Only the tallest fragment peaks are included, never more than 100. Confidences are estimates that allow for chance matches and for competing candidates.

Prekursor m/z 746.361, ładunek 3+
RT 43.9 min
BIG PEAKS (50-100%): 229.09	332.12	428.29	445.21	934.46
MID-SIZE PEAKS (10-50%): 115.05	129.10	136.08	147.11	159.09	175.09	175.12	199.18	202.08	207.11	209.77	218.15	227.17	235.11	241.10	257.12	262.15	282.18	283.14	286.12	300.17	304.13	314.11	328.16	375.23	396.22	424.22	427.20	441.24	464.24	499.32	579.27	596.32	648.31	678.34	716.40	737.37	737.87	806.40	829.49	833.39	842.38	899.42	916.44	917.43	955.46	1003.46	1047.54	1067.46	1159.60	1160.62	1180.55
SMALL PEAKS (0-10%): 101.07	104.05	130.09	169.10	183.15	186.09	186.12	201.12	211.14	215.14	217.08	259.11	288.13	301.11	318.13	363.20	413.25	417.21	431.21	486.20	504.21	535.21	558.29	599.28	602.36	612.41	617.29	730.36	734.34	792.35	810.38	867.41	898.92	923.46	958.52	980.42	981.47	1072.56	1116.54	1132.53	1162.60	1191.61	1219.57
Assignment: GGNVLITDTWISM(+15.99)GQEDEKK (secure)
Mods: oxidation on M13 | Chemical formula: C95H153N25O35S | Share of listed intensity explained: 26% | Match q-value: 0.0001 | Protein's organism: Mus musculus | Neutral mass: 2236.061 Da | Order taken from the database: T7-D8, T9-W10, G14-Q15, E16-K19
Identified fragments: 101.07 -> imm. Q, 104.05 -> imm. M, 115.05 -> b2, 129.10 -> y1-H2O, 130.09 -> y1-NH3, 147.11 -> y1, 159.09 -> imm. W, 229.09 -> b3, 300.17 -> a4, 328.16 -> b4, 413.25 -> a5, 424.22 -> b5-NH3, 441.24 -> b5, 648.31 -> y5, 734.34 -> y12(2+), 810.38 -> y14-CH4SO(2+), 833.39 -> y7, 842.38 -> y14(2+), 898.92 -> y15(2+), 899.42 -> y15(2+) M+1, 923.46 -> y16-CH4SO(2+), 955.46 -> y16(2+), 980.42 -> y8, 1003.46 -> y9-CH4SO, 1067.46 -> y9, 1116.54 -> y10-CH4SO, 1180.55 -> y10

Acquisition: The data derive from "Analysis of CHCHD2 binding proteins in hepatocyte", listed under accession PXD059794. In terms of species, the sample is from Mus musculus. Sample details: material: primary hepatocytes; genotype: overexpression of human CHCHD2 (adenovirus); extract: co-immunoprecipitation eluate. Cleavage enzyme: trypsin. Acquisition was done on Q Exactive HF.